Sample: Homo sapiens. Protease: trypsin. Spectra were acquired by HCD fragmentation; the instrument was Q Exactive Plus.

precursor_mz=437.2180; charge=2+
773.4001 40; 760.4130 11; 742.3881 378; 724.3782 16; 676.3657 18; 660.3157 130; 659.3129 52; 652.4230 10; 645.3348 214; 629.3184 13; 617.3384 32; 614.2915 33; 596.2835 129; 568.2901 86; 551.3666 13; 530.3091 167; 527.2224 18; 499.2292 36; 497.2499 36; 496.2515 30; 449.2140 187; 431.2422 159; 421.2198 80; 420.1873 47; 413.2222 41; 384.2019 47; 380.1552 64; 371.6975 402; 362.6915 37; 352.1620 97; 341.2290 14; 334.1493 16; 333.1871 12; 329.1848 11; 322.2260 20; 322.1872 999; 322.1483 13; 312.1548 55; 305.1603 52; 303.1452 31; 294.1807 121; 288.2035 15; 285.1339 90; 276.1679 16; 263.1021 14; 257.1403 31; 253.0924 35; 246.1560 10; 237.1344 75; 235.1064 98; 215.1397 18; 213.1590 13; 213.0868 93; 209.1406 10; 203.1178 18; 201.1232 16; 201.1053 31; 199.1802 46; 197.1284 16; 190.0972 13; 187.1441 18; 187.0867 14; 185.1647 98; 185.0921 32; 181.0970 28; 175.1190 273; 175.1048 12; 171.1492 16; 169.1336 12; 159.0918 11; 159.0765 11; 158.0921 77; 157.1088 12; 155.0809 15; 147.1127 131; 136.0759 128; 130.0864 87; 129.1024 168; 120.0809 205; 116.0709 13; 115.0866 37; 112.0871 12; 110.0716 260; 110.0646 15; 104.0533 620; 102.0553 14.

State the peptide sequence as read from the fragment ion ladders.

The precursor ion at m/z 437.2180 carries charge 2+, so its neutral mass is 872.421 Da.

y ladder from the C-terminus, baseline water + proton = 19.018:
y1 147.1127: +128.0949 = K
y2 294.1807: +147.0680 = F
y3 431.2422: +137.0615 = H
y4 530.3091: +99.0669 = V
y5 645.3348: +115.0257 = D
y6 742.3881: +97.0533 = P
How far from the last y ion to MH+? 131.04 = M

The matching peptide is MPDVHFK; 872.421 Da is its calculated mass.

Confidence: confident, 99%
Ion assignments: 104.0533 imm(M) | 110.0716 imm(H) | 120.0809 imm(F) | 129.1024 y1-H2O | 130.0864 y1-NH3 | 147.1127 y1 | 185.0921 internal PD-CO | 201.1053 a2 | 209.1406 internal VH-CO | 213.0868 internal PD | 237.1344 internal VH | 257.1403 internal HF-CO | 276.1679 y2-H2O | 285.1339 internal HF | 294.1807 y2 | 312.1548 internal PDV | 352.1620 internal DVH | 362.6915 y6-H2O^2+ | 371.6975 y6^2+ | 384.2019 internal VHF | 431.2422 y3 | 449.2140 internal PDVH | 499.2292 internal DVHF | 530.3091 y4 | 596.2835 internal PDVHF | 645.3348 y5 | 724.3782 y6-H2O | 742.3881 y6